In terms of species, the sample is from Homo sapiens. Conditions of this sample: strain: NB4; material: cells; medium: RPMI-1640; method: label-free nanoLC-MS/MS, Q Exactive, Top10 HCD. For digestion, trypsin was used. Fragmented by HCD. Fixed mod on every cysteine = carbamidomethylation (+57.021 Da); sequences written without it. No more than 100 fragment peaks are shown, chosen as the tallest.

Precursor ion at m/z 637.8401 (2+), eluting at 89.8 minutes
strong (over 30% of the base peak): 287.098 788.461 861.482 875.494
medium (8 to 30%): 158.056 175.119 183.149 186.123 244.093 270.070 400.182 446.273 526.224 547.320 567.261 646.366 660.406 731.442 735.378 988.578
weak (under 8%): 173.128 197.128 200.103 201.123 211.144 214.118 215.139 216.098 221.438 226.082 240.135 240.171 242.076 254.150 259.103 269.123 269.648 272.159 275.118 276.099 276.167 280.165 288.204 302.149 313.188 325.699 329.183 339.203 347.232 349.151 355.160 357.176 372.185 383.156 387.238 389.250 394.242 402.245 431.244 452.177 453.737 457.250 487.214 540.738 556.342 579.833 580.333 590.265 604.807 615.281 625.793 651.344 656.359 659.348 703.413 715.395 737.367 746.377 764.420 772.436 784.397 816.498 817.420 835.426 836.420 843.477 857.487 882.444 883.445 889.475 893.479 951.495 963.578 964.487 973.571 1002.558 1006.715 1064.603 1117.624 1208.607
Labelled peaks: b1 (158.056); internal-LS-CO (173.128); y1 (175.119); internal-LT-H2O (197.128); internal-LS (201.123); internal-LT (215.139); internal-SGA (216.098); internal-LTG-H2O (254.150); a2 (259.103); b2-NH3 (270.070); internal-LTG (272.159); y2 (276.167); b2 (287.098); internal-LSGA (329.183); a3 (372.185); b3-NH3 (383.156); y3 (389.250); b3 (400.182); y4 (446.273); b4 (487.214); b5-H2O (526.224); y5 (547.320); y6 (660.406); y7 (731.442); y8 (788.461); y9-H2O (857.487); y9 (875.494); y10 (988.578); y11 (1117.624)
Peptide candidates:
#1 [Carbamyl]-NELSGALTGLTR	0.99
Chemical formula: C52H91N17O20; Monoisotopic mass: 1273.6626 Da; Precursor mass error: +2.4 ppm; Intensity explained: 59%; Bonds covered: 11 of 11; Measured neutral mass: 1273.666 Da